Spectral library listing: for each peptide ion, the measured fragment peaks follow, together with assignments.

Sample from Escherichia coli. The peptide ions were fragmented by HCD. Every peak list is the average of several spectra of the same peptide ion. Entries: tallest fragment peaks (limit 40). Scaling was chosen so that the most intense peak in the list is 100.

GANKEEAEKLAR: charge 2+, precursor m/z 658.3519
peak 101.071 27 a2,
peak 110.071 15,
peak 129.066 13 b2,
peak 129.102 55,
peak 175.118 36 y1,
peak 203.066 14,
peak 226.118 46,
peak 228.133 18,
peak 243.108 12 b3,
peak 243.145 21 int NK,
peak 246.156 12 y2,
peak 302.134 16,
peak 314.134 16,
peak 317.192 20,
peak 354.176 13 b4-NH3,
peak 432.219 15,
peak 460.253 13,
peak 487.335 20 y4,
peak 493.238 16,
peak 499.240 20,
peak 500.245 28 b5,
peak 507.751 13,
peak 537.301 35 y9^2,
peak 547.246 17,
peak 594.321 35 y10^2,
peak 616.377 13 y5,
peak 640.833 16,
peak 649.343 22 precursor-H2O^2,
peak 649.838 69 precursor-NH3^2,
peak 687.413 34 y6,
peak 732.360 15,
peak 744.362 16,
peak 803.397 25,
peak 815.399 31,
peak 816.455 68 y7,
peak 874.436 29,
peak 886.436 50,
peak 945.497 100 y8,
peak 1014.495 20,
peak 1073.593 15 y9
Confidence: secure

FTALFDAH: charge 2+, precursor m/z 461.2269
peak 120.081 100 immonium F,
peak 129.102 6,
peak 130.087 4,
peak 136.076 19,
peak 145.097 3 int TA-CO,
peak 147.113 6,
peak 156.077 45 y1,
peak 157.134 9 int AL-CO,
peak 159.092 6,
peak 162.091 4,
peak 169.097 5,
peak 173.092 4 int TA,
peak 175.119 18,
peak 176.107 45,
peak 185.129 5 int AL,
peak 186.092 6,
peak 203.120 4,
peak 207.113 12,
peak 209.104 5 y2-H2O,
peak 221.128 24 a2,
peak 227.114 23 y2,
peak 231.113 22 b2-H2O,
peak 235.108 5,
peak 249.124 6 b2,
peak 249.160 12,
peak 302.150 8 b3-H2O,
peak 342.141 11 y3,
peak 359.028 8,
peak 376.188 4 int LFD,
peak 391.195 4,
peak 439.267 5,
peak 444.666 7,
peak 456.293 21,
peak 489.208 13 y4,
peak 555.361 5,
peak 602.293 7 y5,
peak 605.329 8,
peak 673.332 11 y6,
peak 686.399 10,
peak 773.436 6
Confidence: secure